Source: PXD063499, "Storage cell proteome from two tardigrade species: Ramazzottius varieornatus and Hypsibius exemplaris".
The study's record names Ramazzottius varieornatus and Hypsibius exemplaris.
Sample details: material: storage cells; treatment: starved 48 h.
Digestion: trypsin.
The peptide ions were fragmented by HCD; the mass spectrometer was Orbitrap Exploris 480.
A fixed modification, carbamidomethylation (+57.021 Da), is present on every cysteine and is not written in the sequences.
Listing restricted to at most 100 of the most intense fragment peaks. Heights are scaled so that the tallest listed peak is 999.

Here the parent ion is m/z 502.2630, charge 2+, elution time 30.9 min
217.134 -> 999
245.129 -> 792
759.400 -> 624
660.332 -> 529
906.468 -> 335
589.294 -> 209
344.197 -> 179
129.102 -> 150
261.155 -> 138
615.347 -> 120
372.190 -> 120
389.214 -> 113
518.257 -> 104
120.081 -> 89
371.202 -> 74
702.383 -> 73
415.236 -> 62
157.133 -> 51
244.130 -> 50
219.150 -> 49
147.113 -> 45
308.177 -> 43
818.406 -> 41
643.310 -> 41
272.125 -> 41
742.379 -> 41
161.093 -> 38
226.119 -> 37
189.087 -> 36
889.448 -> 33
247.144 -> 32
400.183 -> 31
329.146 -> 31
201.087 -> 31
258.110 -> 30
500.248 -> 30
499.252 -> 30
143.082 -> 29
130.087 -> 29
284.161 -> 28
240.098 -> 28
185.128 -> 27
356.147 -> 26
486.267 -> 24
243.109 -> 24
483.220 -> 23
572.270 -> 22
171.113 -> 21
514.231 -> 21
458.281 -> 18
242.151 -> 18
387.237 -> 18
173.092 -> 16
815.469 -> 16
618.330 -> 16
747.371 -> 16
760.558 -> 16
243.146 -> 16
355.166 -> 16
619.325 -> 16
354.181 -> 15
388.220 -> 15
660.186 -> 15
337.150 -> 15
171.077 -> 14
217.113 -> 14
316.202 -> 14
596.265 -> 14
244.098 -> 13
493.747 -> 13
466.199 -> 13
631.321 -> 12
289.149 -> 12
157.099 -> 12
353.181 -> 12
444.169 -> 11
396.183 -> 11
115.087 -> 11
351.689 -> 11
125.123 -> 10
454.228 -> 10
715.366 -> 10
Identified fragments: y1 at 147.11, y2 at 261.16, y3 at 389.21, y4 at 518.26, y5 at 589.29, y6 at 660.33, y7 at 759.40, y8 at 906.47, b2 at 245.13, b3 at 344.20, b4 at 415.24, b5 at 486.27, y1-H2O at 129.10, y1-NH3 at 130.09, y2-H2O at 243.15, y2-NH3 at 244.13, y3-NH3 at 372.19, y4-H2O at 500.25, y5-NH3 at 572.27, y6-NH3 at 643.31, y7-NH3 at 742.38, y7-H2O++ at 371.20, y8-NH3 at 889.45, a2 at 217.13, a3 at 316.20, a4 at 387.24, precursor-NH3++ at 493.75, internal AA-CO at 115.09, internal AA at 143.08, internal VA at 171.11, internal AE-CO at 173.09, internal AE at 201.09, internal FV-CO at 219.15, internal EQ-H2O at 240.10, internal VAA at 242.15, internal QN at 243.11, internal FV at 247.14, internal EQ at 258.11, internal AAE at 272.13, internal AEQ at 329.15, internal AAEQ at 400.18, F immonium at 120.08
Best candidate: PFVAAEQNK
Probability correct: 99%
Alternatives: none in contention
Monoisotopic mass: 1002.5134 Da
Precursor error: -2.0 ppm
Bond coverage: 8 of 8